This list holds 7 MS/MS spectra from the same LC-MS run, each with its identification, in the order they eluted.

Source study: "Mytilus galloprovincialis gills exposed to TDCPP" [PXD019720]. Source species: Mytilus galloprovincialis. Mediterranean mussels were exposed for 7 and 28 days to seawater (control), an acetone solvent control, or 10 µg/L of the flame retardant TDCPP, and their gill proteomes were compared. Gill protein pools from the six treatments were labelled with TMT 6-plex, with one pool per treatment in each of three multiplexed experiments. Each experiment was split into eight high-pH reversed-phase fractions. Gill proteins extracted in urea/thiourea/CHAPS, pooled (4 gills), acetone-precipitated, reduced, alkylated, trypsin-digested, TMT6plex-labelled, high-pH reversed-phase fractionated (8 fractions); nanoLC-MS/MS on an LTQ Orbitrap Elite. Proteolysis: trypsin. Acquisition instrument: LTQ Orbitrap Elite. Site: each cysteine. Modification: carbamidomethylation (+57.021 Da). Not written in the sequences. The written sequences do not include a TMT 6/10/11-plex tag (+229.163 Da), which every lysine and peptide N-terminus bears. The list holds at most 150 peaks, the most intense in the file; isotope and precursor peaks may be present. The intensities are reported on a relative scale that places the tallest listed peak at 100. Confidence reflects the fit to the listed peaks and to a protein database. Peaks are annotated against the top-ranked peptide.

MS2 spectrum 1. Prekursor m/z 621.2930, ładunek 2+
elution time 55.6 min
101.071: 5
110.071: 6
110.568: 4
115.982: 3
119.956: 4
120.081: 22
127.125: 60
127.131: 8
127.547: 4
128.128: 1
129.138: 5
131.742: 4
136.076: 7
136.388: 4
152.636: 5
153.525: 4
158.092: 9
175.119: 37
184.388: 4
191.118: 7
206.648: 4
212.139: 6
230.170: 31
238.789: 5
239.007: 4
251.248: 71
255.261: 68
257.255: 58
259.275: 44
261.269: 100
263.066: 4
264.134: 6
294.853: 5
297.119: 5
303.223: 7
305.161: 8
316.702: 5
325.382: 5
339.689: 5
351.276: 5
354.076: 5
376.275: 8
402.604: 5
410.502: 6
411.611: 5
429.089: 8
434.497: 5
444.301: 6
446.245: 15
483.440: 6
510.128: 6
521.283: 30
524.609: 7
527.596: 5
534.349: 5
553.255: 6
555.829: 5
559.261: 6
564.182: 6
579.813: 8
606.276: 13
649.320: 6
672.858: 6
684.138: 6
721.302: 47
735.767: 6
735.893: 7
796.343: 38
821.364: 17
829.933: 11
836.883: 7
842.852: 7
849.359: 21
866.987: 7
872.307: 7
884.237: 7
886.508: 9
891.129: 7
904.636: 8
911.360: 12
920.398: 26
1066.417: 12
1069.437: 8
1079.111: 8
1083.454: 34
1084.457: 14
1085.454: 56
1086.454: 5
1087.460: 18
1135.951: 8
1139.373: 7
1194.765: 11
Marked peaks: 127.13 tag reporter, 721.30 b4, 796.34 y6, 175.12 y1, 230.17 tag ion, 521.28 y4, 920.40 b6, 120.08 imm F, 849.36 b5, 821.36 a5, 446.25 b2, 606.28 b3, 911.36 y7, 158.09 y1-NH3, 305.16 y2-NH3, 127.13 tag reporter, 303.22 a1, 101.07 imm Q, 129.14 tag reporter, 128.13 tag reporter
Likeliest peptide: TDCDQAFR
ID confidence: very high, 99%
Elemental formula: C48[13C]4H81N14[15N]O18S | Precursor mass error: +0.4 ppm

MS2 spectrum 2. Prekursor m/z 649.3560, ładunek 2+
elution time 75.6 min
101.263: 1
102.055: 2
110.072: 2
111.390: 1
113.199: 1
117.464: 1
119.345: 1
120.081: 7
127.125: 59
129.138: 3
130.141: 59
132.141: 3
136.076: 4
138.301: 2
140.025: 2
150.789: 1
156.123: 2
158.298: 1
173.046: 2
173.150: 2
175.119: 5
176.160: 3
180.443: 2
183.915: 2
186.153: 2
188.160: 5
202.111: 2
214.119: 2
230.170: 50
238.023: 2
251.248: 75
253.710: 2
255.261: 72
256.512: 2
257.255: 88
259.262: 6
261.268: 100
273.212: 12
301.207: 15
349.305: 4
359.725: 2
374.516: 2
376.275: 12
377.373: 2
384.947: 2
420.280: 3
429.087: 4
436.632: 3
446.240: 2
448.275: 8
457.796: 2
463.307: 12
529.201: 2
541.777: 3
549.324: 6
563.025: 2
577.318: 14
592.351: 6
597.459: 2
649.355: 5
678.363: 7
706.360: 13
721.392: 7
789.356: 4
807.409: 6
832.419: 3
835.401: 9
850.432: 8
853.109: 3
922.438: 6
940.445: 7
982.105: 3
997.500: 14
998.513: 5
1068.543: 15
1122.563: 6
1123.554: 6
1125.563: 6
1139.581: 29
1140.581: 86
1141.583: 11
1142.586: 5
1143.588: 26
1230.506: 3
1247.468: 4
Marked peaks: 130.14 tag reporter, 127.13 tag reporter, 230.17 tag ion, 301.21 b1, 997.50 y6, 577.32 b3, 706.36 b4, 376.28 y1, 273.21 a1, 463.31 y2, 835.40 b5, 850.43 y5, 448.28 b2, 120.08 imm F, 678.36 a4, 721.39 y4, 807.41 a5, 922.44 b6, 549.32 a3, 592.35 y3, 649.36 precursor^2, 420.28 a2, 129.14 tag reporter, 832.42 y5-H2O, 102.06 imm E
Likeliest peptide: AFEEESK
ID confidence: very high, 99%
Elemental formula: C52[13C]8H94N10[15N]2O19 | Precursor mass error: +0.6 ppm

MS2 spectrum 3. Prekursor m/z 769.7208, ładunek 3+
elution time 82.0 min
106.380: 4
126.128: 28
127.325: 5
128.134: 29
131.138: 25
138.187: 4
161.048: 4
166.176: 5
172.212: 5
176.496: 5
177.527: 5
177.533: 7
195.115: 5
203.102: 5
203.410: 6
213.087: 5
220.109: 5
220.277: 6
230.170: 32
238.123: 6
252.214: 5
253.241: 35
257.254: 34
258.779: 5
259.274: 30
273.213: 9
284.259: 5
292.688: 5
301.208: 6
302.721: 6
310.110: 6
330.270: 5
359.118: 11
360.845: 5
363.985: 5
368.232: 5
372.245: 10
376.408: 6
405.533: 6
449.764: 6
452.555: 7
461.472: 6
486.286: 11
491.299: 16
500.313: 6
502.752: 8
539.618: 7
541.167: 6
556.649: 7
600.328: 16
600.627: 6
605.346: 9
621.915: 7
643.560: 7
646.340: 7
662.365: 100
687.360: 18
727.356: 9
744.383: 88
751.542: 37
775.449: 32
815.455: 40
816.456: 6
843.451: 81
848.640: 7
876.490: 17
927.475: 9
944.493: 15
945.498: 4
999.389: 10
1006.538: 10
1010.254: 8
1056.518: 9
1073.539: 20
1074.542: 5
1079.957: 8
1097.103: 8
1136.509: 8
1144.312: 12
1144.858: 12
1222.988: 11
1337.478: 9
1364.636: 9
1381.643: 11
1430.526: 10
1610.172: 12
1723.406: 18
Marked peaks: 662.37 y4, 744.38 b6, 843.45 b7, 815.46 a7, 230.17 tag ion, 775.45 y5, 128.13 tag reporter, 126.13 tag reporter, 131.14 tag reporter, 1073.54 b9, 687.36 b5, 876.49 y6, 491.30 y2, 600.33 b4, 944.49 b8, 359.12 END internal, 486.29 b3, 372.25 b2, 927.48 b8-NH3, 727.36 b6-NH3, 605.35 y3, 273.21 a1, 1056.52 b9-NH3, 301.21 b1, 816.46 a7+i, 1074.54 b9+i, 945.50 b8+i
Likeliest peptide: AANNSGVTENDETLGNDK
ID confidence: very high, 99%
Elemental formula: C88[13C]8H157N25[15N]2O38 | Precursor mass error: +0.6 ppm

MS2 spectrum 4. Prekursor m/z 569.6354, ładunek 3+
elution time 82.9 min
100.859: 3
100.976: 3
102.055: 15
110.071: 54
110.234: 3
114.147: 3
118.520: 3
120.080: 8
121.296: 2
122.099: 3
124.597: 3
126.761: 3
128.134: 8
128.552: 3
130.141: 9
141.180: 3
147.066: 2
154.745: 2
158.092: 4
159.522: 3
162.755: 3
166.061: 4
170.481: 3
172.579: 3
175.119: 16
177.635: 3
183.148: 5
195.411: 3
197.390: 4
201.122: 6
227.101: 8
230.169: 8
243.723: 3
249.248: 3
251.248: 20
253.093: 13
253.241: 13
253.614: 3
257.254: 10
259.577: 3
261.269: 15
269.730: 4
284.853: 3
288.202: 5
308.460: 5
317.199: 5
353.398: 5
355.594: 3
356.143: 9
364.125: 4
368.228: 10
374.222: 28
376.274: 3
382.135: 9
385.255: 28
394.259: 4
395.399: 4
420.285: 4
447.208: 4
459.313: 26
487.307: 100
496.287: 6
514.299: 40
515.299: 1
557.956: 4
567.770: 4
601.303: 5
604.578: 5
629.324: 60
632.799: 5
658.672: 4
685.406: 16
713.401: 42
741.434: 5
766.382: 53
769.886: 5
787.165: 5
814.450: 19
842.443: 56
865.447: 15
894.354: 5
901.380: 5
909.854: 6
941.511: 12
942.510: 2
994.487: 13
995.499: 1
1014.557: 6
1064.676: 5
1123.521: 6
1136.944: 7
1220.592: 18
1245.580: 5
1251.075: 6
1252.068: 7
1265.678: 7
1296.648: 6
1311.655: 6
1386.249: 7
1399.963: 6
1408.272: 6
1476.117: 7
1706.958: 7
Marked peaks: 487.31 b3, 629.32 y5, 842.44 b6, 110.07 imm H, 766.38 y6, 713.40 b5, 514.30 y4, 385.26 y3, 374.22 b2, 459.31 a3, 814.45 a6, 1220.59 y10, 175.12 y1, 685.41 a5, 865.45 y7, 102.06 imm E, 253.09 HD internal, 994.49 y8, 941.51 b7, 368.23 y3-NH3, 130.14 tag reporter, 356.14 PEE internal, 382.14 HDE internal, 128.13 tag reporter, 227.10 PE internal, 230.17 tag ion, 496.29 y4-H2O, 288.20 y2, 317.20 b1, 158.09 y1-NH3, 364.13 HDE-H2O internal, 942.51 b7+i, 995.50 y8+i, 515.30 y4+i
Likeliest peptide: SGLPEEVHDEPIR
ID confidence: very high, 99%
Elemental formula: C71[13C]4H120N19[15N]O25 | Precursor mass error: +0.3 ppm

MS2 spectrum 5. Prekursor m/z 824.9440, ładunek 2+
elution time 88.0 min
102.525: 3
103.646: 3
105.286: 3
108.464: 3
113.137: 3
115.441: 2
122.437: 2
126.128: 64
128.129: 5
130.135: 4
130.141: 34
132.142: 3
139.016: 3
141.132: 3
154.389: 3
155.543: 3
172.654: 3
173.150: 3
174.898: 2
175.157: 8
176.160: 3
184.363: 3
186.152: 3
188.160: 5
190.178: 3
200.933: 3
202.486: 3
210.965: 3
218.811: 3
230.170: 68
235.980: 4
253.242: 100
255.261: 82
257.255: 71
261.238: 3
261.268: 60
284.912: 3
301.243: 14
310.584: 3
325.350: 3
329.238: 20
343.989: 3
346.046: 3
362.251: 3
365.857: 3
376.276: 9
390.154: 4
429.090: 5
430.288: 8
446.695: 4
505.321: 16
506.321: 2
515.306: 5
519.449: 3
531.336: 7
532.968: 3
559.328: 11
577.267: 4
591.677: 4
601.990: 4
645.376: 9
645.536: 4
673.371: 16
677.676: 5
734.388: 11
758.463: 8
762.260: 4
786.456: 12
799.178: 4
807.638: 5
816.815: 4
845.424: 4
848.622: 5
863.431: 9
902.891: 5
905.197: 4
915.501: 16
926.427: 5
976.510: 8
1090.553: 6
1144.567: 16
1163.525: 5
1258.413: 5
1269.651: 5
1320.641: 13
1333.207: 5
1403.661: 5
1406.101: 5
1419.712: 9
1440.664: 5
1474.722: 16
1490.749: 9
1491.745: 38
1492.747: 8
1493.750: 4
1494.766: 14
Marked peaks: 230.17 tag ion, 126.13 tag reporter, 130.14 tag reporter, 329.24 b1, 1144.57 b8, 505.32 y2, 915.50 b6, 673.37 b4, 301.24 a1, 1320.64 y9, 786.46 b5, 559.33 b3, 734.39 y4, 376.28 y1, 863.43 y5, 645.38 a4, 758.46 a5, 976.51 y6, 430.29 b2, 531.34 a3, 1090.55 y7, 128.13 tag reporter, 845.42 y5-H2O, 130.14 tag reporter, 506.32 y2+i
Likeliest peptide: VTENLENDEK
ID confidence: very high, 99%
Elemental formula: C64[13C]8H119N15[15N]2O26 | Precursor mass error: +0.8 ppm

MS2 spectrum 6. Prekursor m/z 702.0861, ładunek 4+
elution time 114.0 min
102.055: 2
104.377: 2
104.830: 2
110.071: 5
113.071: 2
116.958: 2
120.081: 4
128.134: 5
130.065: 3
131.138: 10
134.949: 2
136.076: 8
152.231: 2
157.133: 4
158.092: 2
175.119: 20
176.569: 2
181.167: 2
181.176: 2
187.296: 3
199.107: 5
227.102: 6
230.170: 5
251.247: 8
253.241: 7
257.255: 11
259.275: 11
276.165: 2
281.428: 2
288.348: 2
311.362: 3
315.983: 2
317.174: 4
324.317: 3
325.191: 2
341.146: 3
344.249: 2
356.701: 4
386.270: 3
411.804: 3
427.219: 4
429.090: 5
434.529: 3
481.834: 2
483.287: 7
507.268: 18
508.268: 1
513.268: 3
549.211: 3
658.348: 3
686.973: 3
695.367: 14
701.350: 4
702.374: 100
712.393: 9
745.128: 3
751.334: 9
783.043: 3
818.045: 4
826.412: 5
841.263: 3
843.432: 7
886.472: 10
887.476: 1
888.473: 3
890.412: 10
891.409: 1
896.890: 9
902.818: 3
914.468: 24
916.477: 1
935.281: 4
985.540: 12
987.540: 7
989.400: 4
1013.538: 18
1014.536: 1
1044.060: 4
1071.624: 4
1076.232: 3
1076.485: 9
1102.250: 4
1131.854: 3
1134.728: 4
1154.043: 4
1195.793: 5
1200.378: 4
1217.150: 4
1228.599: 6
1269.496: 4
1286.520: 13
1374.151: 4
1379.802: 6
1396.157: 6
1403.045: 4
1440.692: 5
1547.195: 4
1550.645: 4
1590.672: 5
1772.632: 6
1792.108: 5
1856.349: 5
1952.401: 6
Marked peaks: 914.47 b6, 175.12 y1, 1013.54 b7, 507.27 y4, 695.37 b4-NH3, 985.54 a7, 131.14 tag reporter, 890.41 y7-NH3, 886.47 a6, 896.89 y14^2, 712.39 b4, 751.33 y6, 1076.49 y8-NH3, 843.43 b5, 483.29 b2-NH3, 230.17 tag ion, 128.13 tag reporter, 826.41 b5-NH3, 356.70 b4^2, 120.08 imm F, 341.15 PEN internal, 386.27 b1, 158.09 y1-NH3, 102.06 imm E, 891.41 y7-NH3+i, 508.27 y4+i, 887.48 a6+i, 1014.54 b7+i
Likeliest peptide: RNPDMAVPENTEEWREDFNAR
ID confidence: high, 90%
Elemental formula: C116[13C]4H182N35[15N]O40S | Precursor mass error: +0.5 ppm

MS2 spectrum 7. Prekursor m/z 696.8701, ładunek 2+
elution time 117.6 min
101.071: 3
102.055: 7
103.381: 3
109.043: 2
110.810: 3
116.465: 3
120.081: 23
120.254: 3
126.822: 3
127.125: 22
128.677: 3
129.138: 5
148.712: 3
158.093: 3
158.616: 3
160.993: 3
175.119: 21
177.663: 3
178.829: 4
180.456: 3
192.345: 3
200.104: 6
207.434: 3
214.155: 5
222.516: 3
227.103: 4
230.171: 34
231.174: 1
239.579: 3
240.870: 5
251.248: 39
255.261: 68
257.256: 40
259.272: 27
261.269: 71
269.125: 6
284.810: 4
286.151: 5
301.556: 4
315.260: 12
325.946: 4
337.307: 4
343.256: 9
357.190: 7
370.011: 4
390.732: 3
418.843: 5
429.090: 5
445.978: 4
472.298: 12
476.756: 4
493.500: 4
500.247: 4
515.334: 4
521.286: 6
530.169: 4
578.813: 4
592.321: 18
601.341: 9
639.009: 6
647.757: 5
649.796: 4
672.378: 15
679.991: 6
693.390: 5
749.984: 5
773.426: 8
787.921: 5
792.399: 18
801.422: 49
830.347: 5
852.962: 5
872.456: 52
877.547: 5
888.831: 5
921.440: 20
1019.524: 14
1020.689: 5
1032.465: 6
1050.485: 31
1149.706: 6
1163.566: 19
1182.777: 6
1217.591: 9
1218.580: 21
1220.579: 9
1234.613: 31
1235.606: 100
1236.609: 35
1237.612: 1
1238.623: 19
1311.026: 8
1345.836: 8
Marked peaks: 872.46 b6, 801.42 b5, 230.17 tag ion, 1050.49 y9, 120.08 imm F, 127.13 tag reporter, 175.12 y1, 921.44 y8, 592.32 y5, 792.40 y7, 672.38 b4, 1019.52 b7, 315.26 a1, 472.30 b2, 343.26 b1, 601.34 b3, 773.43 a5, 357.19 y3-NH3, 102.06 imm E, 521.29 y4, 286.15 y2-NH3, 129.14 tag reporter, 158.09 y1-NH3, 101.07 imm Q, 231.17 tag ion+i
Likeliest peptide: LEEAEAFAQR
ID confidence: very high, 99%
Elemental formula: C58[13C]4H98N15[15N]O20 | Precursor mass error: +0.6 ppm